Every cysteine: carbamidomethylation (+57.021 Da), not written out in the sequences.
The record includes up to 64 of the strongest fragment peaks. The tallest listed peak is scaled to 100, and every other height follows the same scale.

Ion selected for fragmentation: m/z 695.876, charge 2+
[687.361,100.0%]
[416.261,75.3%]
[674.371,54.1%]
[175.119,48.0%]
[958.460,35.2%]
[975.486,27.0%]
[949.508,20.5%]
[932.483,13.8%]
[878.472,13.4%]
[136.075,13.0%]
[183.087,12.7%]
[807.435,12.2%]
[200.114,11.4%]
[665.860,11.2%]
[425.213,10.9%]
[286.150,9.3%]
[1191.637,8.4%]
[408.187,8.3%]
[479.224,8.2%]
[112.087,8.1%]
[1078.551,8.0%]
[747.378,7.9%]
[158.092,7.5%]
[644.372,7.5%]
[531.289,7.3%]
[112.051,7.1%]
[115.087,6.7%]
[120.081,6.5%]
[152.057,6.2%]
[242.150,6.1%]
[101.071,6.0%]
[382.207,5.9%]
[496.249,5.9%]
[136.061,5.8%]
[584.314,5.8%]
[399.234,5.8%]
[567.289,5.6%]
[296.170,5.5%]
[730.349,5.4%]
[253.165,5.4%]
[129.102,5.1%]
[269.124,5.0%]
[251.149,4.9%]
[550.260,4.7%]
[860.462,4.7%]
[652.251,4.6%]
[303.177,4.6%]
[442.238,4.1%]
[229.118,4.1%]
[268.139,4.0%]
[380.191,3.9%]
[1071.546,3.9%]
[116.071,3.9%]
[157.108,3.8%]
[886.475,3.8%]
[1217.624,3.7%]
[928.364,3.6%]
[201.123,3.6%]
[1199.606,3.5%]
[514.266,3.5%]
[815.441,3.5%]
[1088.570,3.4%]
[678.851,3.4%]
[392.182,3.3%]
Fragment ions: 175.119 y1 +R; 303.177 y2 +Q; 416.261 y3 +L; 531.289 y4 +D; 644.372 y5 +L; 807.435 y6 +Y; 878.472 y7 +A; 949.508 y8 +A; 1078.551 y9 +E; 1191.637 y10 +L; 200.114 b1 +[Carbamyl]-R; 442.238 b3 +LE; 584.314 b5 +AA; 747.378 b6 +Y; 860.462 b7 +L; 975.486 b8 +D; 1088.570 b9 +L; 157.108 y1-H2O; 158.092 y1-NH3; 286.150 y2-NH3; 399.234 y3-NH3; 514.266 y4-NH3; 932.483 y8-NH3; 296.170 b2-NH3; 425.213 b3-NH3; 496.249 b4-NH3; 567.289 b5-NH3; 730.349 b6-NH3; 958.460 b8-NH3; 1071.546 b9-NH3; 1199.606 b10-NH3; 687.361 precursor-NH3++; 201.123 internal LD-CO; 229.118 internal LD; 242.150 internal LQ; 392.182 internal YLD; 101.071 immonium Q; 112.087 immonium R-NH3; 136.075 immonium Y
Match: [Carbamyl]-RLEAAYLDLQR (99%)
PTMs: carbamylation on the N-terminus | Calculated monoisotopic mass: 1389.7365 Da | Share of listed intensity explained: 74% | Backbone bonds with an ion: 10 of 10 | Protein match: Tubulin-specific chaperone A (TBCA, O75347) | Measured neutral mass: 1389.737 Da | Order not fixed by the main ion series: none

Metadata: In terms of species, the sample is from Homo sapiens. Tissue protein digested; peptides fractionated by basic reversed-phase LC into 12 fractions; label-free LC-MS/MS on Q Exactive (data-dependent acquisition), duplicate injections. Conditions of this sample: material: lung tissue; clinical group: lung squamous cell carcinoma tumor; method: label-free LC-MS/MS, Q Exactive, basic reversed-phase fractionation; fraction: bRPLC fraction 05. The sample was digested using trypsin. Frag. method: HCD.